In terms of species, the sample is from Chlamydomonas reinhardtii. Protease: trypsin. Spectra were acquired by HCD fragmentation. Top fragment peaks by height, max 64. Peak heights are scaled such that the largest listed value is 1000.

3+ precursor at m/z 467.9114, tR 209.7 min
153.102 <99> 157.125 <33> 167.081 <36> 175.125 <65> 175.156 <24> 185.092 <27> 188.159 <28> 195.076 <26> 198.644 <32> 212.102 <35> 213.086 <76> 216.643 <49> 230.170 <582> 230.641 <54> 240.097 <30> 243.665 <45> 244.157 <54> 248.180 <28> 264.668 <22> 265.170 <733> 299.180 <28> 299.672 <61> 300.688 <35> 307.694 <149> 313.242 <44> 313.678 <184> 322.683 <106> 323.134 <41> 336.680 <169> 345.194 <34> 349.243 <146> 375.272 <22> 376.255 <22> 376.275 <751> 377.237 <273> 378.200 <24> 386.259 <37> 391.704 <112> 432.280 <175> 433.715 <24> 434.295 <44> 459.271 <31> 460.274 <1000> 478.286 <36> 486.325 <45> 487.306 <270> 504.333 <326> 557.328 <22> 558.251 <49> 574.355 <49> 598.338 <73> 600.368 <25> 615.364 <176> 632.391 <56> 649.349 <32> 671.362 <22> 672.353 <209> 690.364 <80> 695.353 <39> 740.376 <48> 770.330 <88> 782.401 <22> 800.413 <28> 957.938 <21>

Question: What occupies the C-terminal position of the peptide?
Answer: Lysine, i.e. K.

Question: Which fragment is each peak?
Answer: 376.275 y1+ | 504.333 y2+ | 632.391 y3+ | 377.237 b1+ | 558.251 b2+ | 770.330 b4+ | 486.325 y2-H2O+ | 487.306 y2-NH3+ | 244.157 y2-NH3++ | 615.364 y3-NH3+ | 460.274 b2-H3PO4+ | 557.328 b3-H3PO4+ | 672.353 b4-H3PO4+ | 800.413 b5-H3PO4+ | 349.243 a1+ | 185.092 int. PD-CO | 213.086 int. PD | 230.170 whole tag

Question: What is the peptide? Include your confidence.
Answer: [TMT6plex]-FT[Phospho]PDQQK[TMT6plex]
Reliability: near certain, 99%
Alternative assignments: none in contention

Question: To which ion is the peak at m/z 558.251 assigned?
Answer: m/z 558.251 is labelled b2+, which refers to the first 2 residues (FT), charge 1+.

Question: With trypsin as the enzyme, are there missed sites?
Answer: No site was missed.

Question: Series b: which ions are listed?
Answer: b1, b2 and b4.

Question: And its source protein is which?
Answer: Spermatogenesis-associated protein 17 (CHLRE_11g482300v5, A0A2K3D8V0), residues 396 to 402.